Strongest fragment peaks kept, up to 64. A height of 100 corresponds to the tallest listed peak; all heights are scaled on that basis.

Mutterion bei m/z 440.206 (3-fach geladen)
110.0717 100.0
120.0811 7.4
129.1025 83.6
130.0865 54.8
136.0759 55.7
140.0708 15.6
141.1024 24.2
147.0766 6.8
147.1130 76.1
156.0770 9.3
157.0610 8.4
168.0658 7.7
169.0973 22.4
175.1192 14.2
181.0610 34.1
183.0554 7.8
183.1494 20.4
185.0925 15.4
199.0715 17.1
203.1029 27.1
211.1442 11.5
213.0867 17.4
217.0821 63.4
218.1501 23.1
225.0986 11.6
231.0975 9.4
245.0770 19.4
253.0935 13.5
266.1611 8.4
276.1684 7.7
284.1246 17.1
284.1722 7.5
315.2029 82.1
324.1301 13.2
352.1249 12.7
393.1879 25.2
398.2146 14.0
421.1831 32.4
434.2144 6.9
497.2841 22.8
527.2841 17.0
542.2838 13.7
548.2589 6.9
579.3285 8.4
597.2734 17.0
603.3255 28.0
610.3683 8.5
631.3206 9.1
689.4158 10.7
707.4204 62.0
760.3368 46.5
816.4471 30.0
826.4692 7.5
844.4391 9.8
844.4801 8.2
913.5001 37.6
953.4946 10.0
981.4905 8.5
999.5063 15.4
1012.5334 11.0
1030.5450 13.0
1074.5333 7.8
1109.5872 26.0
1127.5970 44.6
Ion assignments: 147.1130 -> y1 +K; 218.1501 -> y2 +A; 315.2029 -> y3 +P; 527.2841 -> y5 +PD; 1074.5333 -> y9; 245.0770 -> b2 +DE; 129.1025 -> y1-H2O; 130.0865 -> y1-NH3; 217.0821 -> a2; 284.1246 -> internal DPA; 434.2144 -> internal YNR; 548.2589 -> internal YNRN; 136.0759 -> imm Y
Match: DEYNRNPDPAK (high, 99%)
Modifications: none
Chemical formula: C55H83N17O21
Calculated monoisotopic mass: 1317.5949 Da
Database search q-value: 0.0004
Measured neutral mass: 1317.596 Da

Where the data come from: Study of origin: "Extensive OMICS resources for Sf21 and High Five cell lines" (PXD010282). The study's record names Spodoptera frugiperda and Trichoplusia ni. Sample details: strain: Sf21; material: cells; extract: tryptic peptides, high pH reversed-phase prefractionated; method: MaxQuant Andromeda peak list, HCD FTMS. The peptides result from digestion with trypsin. Fragment peaks have been charge-reduced to 1+ wherever their charge could be determined.